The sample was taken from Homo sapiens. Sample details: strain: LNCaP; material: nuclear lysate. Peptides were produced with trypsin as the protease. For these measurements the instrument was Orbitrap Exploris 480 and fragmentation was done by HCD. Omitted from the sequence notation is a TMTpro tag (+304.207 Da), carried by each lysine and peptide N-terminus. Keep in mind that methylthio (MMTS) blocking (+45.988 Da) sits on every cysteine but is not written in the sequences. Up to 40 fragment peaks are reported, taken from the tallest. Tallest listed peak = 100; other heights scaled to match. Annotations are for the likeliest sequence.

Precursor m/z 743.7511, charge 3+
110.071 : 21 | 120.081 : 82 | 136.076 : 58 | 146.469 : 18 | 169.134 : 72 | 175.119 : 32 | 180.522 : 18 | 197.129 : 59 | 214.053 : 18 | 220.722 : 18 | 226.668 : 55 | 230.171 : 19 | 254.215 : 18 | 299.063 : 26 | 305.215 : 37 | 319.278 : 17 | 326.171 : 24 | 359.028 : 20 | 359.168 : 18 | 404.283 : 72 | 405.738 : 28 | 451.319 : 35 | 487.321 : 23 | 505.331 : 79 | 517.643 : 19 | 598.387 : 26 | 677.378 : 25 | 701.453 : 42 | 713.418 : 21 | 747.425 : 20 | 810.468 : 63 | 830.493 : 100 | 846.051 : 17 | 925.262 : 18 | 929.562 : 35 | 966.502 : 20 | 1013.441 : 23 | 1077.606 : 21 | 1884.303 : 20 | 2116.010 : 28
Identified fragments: 451.319 is y1 | 598.387 is y2 | 713.418 is y3 | 810.468 is y4 | 405.738 is y4^2 | 404.283 is b1 | 505.331 is b2 | 701.453 is b4 | 830.493 is b5 | 929.562 is b6 | 487.321 is b2-18 | 169.134 is internal PV-28 | 197.129 is internal PV | 326.171 is internal PVE | 120.081 is immonium F | 305.215 is intact tag
Candidate sequences:
  VTPVEVM[Oxidation]PVFPDFK - 0.99
Mods: oxidation on M7
Calculated monoisotopic mass: 2228.2412 Da
Explained intensity: 58%
Source protein: RNA polymerase II-associated factor 1 homolog (PAF1, Q8N7H5)
Residues: 199-212
Protein's organism: Homo sapiens
Measured neutral mass: 2228.231 Da